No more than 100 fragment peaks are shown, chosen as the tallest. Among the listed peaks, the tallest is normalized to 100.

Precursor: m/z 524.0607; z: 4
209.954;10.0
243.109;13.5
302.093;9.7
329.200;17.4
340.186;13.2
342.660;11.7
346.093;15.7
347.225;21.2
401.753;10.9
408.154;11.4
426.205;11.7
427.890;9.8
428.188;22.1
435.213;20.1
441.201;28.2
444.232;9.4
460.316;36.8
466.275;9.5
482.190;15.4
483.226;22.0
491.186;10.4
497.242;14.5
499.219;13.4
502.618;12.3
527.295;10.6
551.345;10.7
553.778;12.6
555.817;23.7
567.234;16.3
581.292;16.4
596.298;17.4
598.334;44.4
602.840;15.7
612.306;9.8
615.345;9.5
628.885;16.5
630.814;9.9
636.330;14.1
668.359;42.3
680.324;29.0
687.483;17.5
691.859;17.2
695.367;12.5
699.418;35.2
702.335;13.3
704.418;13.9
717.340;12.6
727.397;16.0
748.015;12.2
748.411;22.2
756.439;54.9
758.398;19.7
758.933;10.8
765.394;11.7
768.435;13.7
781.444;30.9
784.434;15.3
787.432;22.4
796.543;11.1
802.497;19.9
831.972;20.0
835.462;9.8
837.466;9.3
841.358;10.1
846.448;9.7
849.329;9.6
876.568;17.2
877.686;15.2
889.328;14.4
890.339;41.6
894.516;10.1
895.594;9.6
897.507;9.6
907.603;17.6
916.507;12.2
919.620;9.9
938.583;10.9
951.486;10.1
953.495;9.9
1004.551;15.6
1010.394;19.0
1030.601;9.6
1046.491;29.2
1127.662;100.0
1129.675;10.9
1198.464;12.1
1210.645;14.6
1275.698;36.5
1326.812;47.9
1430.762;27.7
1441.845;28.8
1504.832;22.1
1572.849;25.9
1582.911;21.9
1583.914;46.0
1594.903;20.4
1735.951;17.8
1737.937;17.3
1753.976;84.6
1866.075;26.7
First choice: LLIGNANAAKPDLDKVISLK
Estimated confidence: firm
Modifications: none
Calculated monoisotopic mass: 2092.2256 Da
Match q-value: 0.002
From protein: Mitochondrial import receptor subunit TOM70 (TOMM70, O94826)
Position in protein: 340-359
Protein's organism: Homo sapiens
Peaks accounted for: 243.109: GNA internal | 347.225: y3 | 401.753: y7++ | 460.316: y4 | 555.817: y10-NH3++ | 668.359: PDLDKV internal | 687.483: y6 | 695.367: b14-NH3++ | 699.418: y13++ | 756.439: y14++ | 758.933: b15-H2O++ | 802.497: y7 | 1030.601: y9 | 1127.662: y10 | 1326.812: y12 | 1582.911: y15 | 1735.951: y17-H2O | 1753.976: y17

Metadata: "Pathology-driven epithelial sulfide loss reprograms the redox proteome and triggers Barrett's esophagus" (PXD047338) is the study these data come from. The sample derives from Homo sapiens. Experimental condition: material: esophageal biopsy. Peptides were produced with trypsin as the protease. Instrument = timsTOF Pro 2.